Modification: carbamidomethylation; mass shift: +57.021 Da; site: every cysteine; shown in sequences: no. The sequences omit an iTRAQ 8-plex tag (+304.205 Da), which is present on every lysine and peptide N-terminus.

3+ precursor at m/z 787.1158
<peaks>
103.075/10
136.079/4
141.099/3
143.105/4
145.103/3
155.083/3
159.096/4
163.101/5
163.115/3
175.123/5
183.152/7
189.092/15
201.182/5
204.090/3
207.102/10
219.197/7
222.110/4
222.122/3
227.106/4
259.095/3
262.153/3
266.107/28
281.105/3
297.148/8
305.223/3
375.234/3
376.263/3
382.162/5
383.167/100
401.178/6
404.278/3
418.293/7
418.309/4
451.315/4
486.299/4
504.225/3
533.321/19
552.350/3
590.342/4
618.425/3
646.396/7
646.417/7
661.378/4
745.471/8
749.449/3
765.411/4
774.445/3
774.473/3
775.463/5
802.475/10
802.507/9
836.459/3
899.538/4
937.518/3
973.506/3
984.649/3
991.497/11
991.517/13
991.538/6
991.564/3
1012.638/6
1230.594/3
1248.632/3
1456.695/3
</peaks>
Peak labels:
262.153  y2
375.234  y3
765.411  y6
991.517  y8
1248.632  y10
418.293  b1
533.321  b2
646.417  b3
745.471  b4
802.507  b5
899.538  b6
1012.638  b7
973.506  y8-H2O
1230.594  y10-H2O
618.425  a3
Proposed peptide: LDLVGPIVEQPEYNLLSR
Chance of being right: 0.99
Formula: C100[13C]7H175N26[15N]O32; Calculated monoisotopic mass: 2358.3102 Da; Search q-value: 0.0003; Precursor neutral mass: 2358.326 Da

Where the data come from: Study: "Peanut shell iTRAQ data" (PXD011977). The sample analysed here came from Arachis hypogaea. Experimental condition: run type: fraction series; material: shell; extract: high-pH reversed-phase peptide fraction; itraq channels: mixed treatment conditions. Protein digestion was performed with trypsin. The instrument was TripleTOF 5600.